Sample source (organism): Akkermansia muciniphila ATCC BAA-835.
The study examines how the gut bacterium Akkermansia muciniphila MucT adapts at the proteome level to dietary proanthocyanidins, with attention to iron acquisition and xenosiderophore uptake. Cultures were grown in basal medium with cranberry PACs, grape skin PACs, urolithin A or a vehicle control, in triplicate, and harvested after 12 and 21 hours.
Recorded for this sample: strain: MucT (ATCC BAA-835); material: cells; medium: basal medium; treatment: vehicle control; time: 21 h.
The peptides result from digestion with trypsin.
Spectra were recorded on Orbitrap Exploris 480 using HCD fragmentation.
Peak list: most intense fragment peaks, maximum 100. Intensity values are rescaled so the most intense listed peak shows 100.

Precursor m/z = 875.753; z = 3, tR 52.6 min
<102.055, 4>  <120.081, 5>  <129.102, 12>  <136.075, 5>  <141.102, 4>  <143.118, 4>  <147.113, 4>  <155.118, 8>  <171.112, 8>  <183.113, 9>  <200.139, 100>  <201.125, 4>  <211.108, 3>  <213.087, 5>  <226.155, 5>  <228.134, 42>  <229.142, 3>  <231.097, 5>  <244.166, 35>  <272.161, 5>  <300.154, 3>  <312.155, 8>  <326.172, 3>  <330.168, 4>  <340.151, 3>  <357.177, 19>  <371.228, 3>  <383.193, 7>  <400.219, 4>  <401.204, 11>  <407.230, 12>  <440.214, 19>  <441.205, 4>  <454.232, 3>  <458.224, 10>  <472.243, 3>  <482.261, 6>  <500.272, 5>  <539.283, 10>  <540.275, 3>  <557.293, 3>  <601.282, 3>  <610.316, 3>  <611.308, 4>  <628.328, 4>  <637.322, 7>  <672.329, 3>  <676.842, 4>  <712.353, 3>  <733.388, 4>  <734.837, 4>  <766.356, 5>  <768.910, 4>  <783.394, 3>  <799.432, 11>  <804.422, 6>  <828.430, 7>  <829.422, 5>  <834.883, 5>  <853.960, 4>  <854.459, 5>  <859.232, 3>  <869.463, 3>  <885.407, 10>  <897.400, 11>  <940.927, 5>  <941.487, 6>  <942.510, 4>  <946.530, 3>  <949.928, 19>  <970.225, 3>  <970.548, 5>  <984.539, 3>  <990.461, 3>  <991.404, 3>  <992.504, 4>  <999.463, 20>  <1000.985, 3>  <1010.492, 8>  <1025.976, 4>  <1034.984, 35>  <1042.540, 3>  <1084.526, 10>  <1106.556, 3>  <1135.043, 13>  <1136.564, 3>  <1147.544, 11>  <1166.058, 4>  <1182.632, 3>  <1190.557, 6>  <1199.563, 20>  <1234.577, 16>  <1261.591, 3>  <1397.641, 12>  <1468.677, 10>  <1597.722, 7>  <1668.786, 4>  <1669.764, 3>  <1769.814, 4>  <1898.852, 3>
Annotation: imm(E) = 102.06; y(1)-H2O+ = 129.10; imm(Y) = 136.08; internal VA-CO = 143.12; y(1)+ = 147.11; internal VA = 171.11; internal TV-H2O = 183.11; a(2)+ = 200.14; internal TV = 201.13; b(2)-NH3+ = 211.11; internal ET-H2O = 213.09; y(2)-H2O+ = 226.16; b(2)+ = 228.13; internal ET = 231.10; y(2)+ = 244.17; internal TVA = 272.16; internal AVE = 300.15; internal ETV-H2O = 312.16; internal ETV = 330.17; b(3)-NH3+ = 340.15; b(3)+ = 357.18; internal TVAV = 371.23; internal ETVA = 401.20; y(3)+ = 407.23; b(4)-H2O+ = 440.21; b(4)+ = 458.22; b(5)-H2O+ = 539.28; b(5)+ = 557.29; b(6)-H2O+ = 610.32; b(6)-NH3+ = 611.31; b(6)+ = 628.33; y(5)+ = 637.32; y(12)++ = 734.84; y(6)+ = 766.36; y(14)++ = 834.88; y(15)++ = 885.41; y(7)+ = 897.40; y(16)-H2O++ = 940.93; y(16)++ = 949.93; y(17)-H2O++ = 990.46; y(17)++ = 999.46; y(8)+ = 1010.49; y(18)-H2O++ = 1025.98; y(18)++ = 1034.98; y(20)++ = 1135.04; y(9)+ = 1147.54; y(21)-H2O++ = 1190.56; y(21)++ = 1199.56; y(10)+ = 1234.58; y(11)+ = 1397.64; y(12)+ = 1468.68; y(13)+ = 1597.72; y(15)+ = 1769.81; y(16)+ = 1898.85
Interpretation: NIETVAVETAEAYSHIMETEYPK 0.99
Mods: none
Formula: C115H177N27O41S
Monoisotopic mass: 2624.2316 Da
Matched intensity: 76%
Cleavages seen: 20 of 22
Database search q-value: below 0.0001
Source protein: YbjN domain-containing protein (Amuc_1940, B2UNN7)
Position in protein: 129-151
Stretches of unproven order: N1-I2, T19-E20